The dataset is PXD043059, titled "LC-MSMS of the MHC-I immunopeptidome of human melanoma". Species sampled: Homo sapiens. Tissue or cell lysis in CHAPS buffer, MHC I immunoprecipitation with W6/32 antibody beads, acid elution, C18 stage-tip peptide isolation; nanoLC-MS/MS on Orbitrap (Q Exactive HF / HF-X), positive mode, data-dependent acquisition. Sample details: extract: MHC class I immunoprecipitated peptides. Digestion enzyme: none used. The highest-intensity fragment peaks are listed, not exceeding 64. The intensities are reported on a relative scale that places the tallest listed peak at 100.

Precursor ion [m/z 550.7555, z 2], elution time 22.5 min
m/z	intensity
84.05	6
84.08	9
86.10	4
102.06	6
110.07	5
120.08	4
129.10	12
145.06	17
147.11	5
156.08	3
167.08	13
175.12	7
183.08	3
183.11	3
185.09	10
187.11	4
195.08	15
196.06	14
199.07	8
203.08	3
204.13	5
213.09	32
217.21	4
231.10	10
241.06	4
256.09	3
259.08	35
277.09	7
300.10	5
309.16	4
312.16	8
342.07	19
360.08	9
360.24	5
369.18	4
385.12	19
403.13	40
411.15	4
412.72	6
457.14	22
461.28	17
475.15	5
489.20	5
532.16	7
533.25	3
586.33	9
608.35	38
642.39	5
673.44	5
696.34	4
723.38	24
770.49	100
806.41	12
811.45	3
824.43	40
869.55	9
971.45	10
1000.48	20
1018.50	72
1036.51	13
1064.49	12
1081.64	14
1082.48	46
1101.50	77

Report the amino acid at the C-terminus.
That is lysine (K).

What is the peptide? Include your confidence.
1. EM(+15.99)TDFTRGK (prob. 99%)

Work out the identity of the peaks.
immonium E-18	84.05
immonium K-17	84.08
a1	102.06
immonium F	120.08
y1-18	129.10
y1	147.11
y2-17	187.11
y2	204.13
b2-64	213.09
b2-18	259.08
b2	277.09
y3	360.24
y7^2	412.72
y4	461.28
b4-18	475.15
y5	608.35
y6	723.38
y7-18	806.41
y7	824.43
y8	971.45

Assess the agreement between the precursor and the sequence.
Referenced to the computed m/z of 550.7557, the error is -0.3 ppm.

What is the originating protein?
Catenin alpha-1 (CTNNA1, P35221), residues 725 to 733; number of other genes with the same peptide: 2.

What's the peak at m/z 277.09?
The peak at m/z 277.09 is b2: the first 2 residues (EM), charge 1+.

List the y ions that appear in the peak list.
y1, y2, y3, y4, y5, y6, y7 and y8.